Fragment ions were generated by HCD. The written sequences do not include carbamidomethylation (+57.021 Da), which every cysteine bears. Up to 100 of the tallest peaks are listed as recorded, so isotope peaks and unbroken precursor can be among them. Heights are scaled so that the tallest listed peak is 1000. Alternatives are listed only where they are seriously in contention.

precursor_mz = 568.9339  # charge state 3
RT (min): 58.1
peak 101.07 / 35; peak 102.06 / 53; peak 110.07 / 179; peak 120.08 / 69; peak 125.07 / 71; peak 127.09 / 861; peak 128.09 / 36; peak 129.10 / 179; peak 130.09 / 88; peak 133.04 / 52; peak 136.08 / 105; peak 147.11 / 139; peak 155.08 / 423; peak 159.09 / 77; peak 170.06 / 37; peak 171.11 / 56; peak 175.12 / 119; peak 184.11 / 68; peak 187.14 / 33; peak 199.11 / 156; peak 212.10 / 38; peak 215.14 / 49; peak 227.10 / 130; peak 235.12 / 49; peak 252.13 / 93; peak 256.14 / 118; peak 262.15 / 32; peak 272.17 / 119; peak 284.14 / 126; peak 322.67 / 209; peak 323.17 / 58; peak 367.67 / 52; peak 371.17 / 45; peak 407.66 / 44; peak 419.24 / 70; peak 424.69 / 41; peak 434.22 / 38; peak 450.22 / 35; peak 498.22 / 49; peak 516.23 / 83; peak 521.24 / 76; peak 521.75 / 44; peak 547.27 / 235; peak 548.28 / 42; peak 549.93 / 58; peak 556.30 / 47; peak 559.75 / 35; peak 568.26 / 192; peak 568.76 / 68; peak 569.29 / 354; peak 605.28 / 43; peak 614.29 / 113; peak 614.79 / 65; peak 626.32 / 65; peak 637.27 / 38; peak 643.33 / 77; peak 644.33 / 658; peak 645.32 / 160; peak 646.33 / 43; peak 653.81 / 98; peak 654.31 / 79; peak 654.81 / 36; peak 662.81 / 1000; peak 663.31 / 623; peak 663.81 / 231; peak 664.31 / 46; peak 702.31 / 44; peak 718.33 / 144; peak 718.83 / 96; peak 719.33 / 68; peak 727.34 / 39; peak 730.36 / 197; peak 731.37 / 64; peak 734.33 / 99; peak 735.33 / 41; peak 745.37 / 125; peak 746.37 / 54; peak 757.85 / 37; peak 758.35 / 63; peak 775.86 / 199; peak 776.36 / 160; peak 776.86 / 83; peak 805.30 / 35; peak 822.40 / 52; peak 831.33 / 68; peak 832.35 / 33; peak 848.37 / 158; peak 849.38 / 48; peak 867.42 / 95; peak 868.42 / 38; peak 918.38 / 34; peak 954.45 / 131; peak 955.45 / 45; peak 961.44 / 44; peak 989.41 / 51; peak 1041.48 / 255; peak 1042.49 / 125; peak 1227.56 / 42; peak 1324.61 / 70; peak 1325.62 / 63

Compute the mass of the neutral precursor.
Applying (m/z − 1.00728) × 3 yields 1703.780 Da.

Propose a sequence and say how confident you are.
GPPEPWSSHSSHFPR
Match probability: 99%

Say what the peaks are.
y1 (175.12), y2 (272.17), y3 (419.24), y4 (556.30), y5 (643.33), y6 (730.36), y7 (867.42), y7++ (434.22), y8 (954.45), y9 (1041.48), y9++ (521.24), y10 (1227.56), y10++ (614.29), y11 (1324.61), y11++ (662.81), y12++ (727.34), y13++ (775.86), y14+++ (549.93), b2 (155.08), b3 (252.13), y10-H2O++ (605.28), y11-H2O++ (653.81), y12-H2O++ (718.33), a2 (127.09), int. PE-CO (199.11), int. PE (227.10), int. PW-CO (256.14), int. PW (284.14), int. PWS (371.17), Imm-E (102.06), Imm-H (110.07), Imm-F (120.08), Imm-W (159.09), a2 isotope (128.09), y9++ isotope (521.75), y10++ isotope (614.79), y11-H2O++ isotope (654.31), y11-H2O++ 2nd isotope (654.81), y11++ isotope (663.31), y11++ 2nd isotope (663.81), y11++ 3rd isotope (664.31), y12-H2O++ isotope (718.83), y12-H2O++ 2nd isotope (719.33), y6 isotope (731.37), y13++ isotope (776.36), y13++ 2nd isotope (776.86), y7 isotope (868.42), y8 isotope (955.45), y9 isotope (1042.49), y11 isotope (1325.62)